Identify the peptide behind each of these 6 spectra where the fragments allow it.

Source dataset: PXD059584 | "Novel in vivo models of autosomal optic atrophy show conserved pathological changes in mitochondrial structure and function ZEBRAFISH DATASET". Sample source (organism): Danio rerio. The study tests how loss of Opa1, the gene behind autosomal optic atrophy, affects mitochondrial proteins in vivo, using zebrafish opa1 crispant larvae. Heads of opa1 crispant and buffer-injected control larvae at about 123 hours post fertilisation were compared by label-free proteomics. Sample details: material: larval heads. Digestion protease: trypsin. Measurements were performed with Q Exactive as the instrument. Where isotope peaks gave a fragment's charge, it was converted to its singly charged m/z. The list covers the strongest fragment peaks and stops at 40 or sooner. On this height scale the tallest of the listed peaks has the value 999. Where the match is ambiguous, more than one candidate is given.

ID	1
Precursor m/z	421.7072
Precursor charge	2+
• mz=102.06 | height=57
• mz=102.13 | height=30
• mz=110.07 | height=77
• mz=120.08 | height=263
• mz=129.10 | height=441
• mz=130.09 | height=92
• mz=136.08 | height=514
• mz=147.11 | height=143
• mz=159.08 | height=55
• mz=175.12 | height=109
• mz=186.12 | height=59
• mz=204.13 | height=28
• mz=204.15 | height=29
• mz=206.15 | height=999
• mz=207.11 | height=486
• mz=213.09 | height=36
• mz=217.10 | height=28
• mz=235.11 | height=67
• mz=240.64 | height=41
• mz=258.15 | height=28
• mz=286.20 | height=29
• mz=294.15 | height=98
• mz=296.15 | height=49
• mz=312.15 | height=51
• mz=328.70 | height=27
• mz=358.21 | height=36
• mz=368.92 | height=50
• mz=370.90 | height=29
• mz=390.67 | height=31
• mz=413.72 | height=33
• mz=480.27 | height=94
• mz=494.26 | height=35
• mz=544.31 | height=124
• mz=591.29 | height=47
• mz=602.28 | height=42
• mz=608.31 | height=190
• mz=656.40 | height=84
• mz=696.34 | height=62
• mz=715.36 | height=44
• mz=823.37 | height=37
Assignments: none made
Proposed sequence: unidentified

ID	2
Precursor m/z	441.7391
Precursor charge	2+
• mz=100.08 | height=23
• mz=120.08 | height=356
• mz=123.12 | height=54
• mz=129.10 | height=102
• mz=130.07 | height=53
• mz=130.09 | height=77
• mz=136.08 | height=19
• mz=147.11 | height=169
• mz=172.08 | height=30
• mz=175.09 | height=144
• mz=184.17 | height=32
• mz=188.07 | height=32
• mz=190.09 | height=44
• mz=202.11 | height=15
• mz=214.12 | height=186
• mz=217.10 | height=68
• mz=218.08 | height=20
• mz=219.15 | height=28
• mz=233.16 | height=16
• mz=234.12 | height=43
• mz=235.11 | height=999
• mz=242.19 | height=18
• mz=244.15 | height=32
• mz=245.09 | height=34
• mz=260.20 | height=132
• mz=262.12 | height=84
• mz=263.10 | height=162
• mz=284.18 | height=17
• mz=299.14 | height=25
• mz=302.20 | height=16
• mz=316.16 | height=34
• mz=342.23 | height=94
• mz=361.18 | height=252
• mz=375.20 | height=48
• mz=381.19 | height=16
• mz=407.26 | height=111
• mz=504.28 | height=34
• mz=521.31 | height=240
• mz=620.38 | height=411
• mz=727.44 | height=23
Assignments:
- 147.11: y1
- 260.20: y2
- 407.26: y3
- 521.31: y4
- 620.38: y5
- 263.10: b2
- 129.10: y1-H2O
- 130.09: y1-NH3
- 242.19: y2-H2O
- 504.28: y4-NH3
- 245.09: b2-H2O
- 235.11: a2
- 214.12: int(VN)
- 234.12: int(NF-CO)
- 262.12: int(NF)
- 361.18: int(FVN)
- 375.20: int(NFL)
- 120.08: imm F
Proposed sequence: DFVNFLK
Reliability: 90%
Other candidates: none found

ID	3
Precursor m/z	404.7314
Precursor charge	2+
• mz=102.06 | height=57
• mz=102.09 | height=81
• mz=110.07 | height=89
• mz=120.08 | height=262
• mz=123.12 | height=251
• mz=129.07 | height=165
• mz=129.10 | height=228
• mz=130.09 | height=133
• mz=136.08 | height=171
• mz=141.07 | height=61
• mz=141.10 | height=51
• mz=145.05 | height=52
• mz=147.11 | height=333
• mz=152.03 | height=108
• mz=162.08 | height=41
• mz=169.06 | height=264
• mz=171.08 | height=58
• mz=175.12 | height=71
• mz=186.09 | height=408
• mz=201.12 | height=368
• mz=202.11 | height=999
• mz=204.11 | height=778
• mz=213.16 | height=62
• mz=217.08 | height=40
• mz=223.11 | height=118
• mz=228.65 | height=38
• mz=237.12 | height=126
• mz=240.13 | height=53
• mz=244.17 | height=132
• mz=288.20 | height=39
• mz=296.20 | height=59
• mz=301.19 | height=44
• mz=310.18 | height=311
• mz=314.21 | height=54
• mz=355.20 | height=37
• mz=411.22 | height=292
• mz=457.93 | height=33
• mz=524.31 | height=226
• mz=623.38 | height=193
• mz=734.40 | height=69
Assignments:
- 147.11: y1
- 310.18: y2
- 411.22: y3
- 524.31: y4
- 623.38: y5
- 186.09: b2
- 129.10: y1-H2O
- 130.09: y1-NH3
- 169.06: b2-NH3
- 296.20: int(VIT-H2O)
- 314.21: int(VIT)
- 136.08: imm Y
Proposed sequence: GQVITYK
Reliability: 95%
Other candidates: none found

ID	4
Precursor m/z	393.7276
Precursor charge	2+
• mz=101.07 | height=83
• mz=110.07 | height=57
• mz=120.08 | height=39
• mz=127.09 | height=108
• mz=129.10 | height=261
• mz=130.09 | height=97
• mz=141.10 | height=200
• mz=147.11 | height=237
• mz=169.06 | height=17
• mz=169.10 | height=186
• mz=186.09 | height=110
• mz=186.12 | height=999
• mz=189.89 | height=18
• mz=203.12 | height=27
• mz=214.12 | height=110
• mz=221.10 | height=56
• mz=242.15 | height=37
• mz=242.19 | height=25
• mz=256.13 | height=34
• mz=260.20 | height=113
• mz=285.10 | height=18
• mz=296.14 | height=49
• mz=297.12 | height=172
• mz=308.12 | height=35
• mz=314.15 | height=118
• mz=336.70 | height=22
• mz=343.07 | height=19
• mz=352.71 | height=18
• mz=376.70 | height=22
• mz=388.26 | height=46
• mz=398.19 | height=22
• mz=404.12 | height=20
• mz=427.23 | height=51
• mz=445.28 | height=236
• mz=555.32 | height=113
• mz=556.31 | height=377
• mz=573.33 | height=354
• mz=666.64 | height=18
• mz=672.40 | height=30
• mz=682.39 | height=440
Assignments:
- 147.11: y1
- 260.20: y2
- 388.26: y3
- 445.28: y4
- 573.33: y5
- 672.40: y6
- 336.70: y6++
- 214.12: b2
- 129.10: y1-H2O
- 130.09: y1-NH3
- 242.19: y2-H2O
- 556.31: y5-NH3
- 186.12: a2
- 186.09: int(QG)
- 242.15: int(QL)
- 314.15: int(QGQ)
- 427.23: int(QGQL)
- 101.07: imm Q
Proposed sequence: NVQGQLK
Reliability: 98%
Other candidates: none found

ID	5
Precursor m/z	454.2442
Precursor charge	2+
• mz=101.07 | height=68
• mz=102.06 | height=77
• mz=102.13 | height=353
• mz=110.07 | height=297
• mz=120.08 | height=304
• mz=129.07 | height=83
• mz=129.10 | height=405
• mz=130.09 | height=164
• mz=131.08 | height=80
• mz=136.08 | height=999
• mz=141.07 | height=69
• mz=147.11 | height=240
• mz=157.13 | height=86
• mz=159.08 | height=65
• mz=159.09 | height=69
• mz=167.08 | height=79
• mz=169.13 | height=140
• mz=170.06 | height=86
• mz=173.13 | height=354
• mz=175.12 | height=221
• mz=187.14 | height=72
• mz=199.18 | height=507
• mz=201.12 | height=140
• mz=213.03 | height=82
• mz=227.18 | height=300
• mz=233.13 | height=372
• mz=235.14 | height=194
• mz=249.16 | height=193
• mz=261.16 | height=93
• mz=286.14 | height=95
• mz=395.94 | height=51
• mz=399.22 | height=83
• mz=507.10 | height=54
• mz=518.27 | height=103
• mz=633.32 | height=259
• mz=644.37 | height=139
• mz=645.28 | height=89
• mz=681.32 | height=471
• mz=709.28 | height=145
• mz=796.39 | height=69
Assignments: none made
Proposed sequence: no peptide assigned

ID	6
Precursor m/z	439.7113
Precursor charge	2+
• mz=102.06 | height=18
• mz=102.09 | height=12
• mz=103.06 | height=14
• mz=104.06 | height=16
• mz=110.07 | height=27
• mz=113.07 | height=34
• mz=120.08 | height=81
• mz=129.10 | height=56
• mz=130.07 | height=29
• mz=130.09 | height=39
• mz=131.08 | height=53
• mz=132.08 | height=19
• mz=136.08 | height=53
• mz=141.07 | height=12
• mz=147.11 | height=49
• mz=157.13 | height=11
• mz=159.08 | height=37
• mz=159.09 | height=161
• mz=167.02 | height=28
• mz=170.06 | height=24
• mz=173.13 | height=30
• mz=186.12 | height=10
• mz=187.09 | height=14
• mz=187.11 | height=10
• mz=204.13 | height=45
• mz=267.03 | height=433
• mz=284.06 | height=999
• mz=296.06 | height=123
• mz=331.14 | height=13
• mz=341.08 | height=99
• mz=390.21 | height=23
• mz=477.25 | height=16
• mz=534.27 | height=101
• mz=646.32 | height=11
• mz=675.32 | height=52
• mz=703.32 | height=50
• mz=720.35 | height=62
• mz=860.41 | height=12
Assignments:
- 147.11: y1
- 204.13: y2
- 390.21: y3
- 477.25: y4
- 534.27: y5
- 720.35: y6
- 159.08: b2
- 129.10: y1-H2O
- 130.09: y1-NH3
- 186.12: y2-H2O
- 187.11: y2-NH3
- 703.32: y6-NH3
- 141.07: b2-H2O
- 131.08: a2
- 331.14: int(WGS)
- 159.09: imm W
Proposed sequence: GTWGSWGK
Reliability: 95%
Other candidates: none found